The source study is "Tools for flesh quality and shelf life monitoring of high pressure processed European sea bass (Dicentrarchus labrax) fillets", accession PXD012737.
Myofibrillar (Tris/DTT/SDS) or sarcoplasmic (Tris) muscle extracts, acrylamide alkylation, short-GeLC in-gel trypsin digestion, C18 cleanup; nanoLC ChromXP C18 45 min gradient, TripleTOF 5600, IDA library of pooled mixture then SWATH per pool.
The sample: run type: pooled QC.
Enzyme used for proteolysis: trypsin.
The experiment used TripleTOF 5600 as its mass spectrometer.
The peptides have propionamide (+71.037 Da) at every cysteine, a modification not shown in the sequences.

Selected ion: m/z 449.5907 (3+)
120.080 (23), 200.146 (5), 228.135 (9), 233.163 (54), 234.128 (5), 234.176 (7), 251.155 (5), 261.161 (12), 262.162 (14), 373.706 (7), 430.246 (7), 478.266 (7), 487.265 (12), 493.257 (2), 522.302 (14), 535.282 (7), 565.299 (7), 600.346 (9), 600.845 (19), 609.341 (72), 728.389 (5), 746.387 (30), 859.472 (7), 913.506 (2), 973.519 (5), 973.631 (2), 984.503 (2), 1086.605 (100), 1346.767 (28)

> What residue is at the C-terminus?
Arginine, symbol R.

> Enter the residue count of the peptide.
A total of 11 residues.

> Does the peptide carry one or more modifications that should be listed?
No modification to report.

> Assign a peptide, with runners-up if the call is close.
FILNLHSFTVR - secure, 99%

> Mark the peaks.
- y4, 522.302
- y5, 609.341
- y6, 746.387
- y6(2+), 373.706
- y7, 859.472
- y7(2+), 430.246
- y8, 973.519
- y8(2+), 487.265
- y9, 1086.605
- y10(2+), 600.346
- b2, 261.161
- y6-H2O, 728.389
- y8-H2O(2+), 478.266
- a2, 233.163
- int. LN, 228.135
- imm F, 120.080

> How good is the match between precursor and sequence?
Calculated m/z 449.5908 implies an error of -0.3 ppm.

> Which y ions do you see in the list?
y4, y5, y6, y7, y8, y9 and y10.

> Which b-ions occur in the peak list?
b2.